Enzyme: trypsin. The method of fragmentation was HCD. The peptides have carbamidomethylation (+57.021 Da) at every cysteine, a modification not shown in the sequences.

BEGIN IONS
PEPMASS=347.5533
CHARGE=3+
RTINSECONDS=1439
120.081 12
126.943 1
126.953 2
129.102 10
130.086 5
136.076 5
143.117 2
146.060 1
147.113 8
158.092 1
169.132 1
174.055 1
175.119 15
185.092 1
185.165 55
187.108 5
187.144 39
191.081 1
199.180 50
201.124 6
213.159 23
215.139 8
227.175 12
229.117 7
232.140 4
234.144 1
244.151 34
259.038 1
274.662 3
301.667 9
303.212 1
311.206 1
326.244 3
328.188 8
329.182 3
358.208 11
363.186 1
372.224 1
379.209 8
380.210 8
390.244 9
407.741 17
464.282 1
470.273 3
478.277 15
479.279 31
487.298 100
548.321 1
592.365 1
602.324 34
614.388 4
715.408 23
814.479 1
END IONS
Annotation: 175.119 = y1 +R | 303.212 = y2 +K | 390.244 = y3 +S | 487.298 = y4 +P | 244.151 = y4²⁺ | 602.324 = y5 +D | 301.667 = y5²⁺ | 715.408 = y6 +L | 358.208 = y6²⁺ | 814.479 = y7 +V | 407.741 = y7²⁺ | 464.282 = y8²⁺ +I | 227.175 = b2 +LI | 326.244 = b3 +V | 158.092 = y1-NH3 | 470.273 = y4-NH3 | 199.180 = a2 | 185.092 = internal PS | 185.165 = internal IV-CO | 201.124 = internal LD-CO | 213.159 = internal IV | 229.117 = internal LD | 328.188 = internal VLD
Leading candidate: LIVLDPSKR (99%)
Mods: none
Chemical formula: C47H85N13O13
Precursor error: -0.9 ppm
Explained intensity: 70%
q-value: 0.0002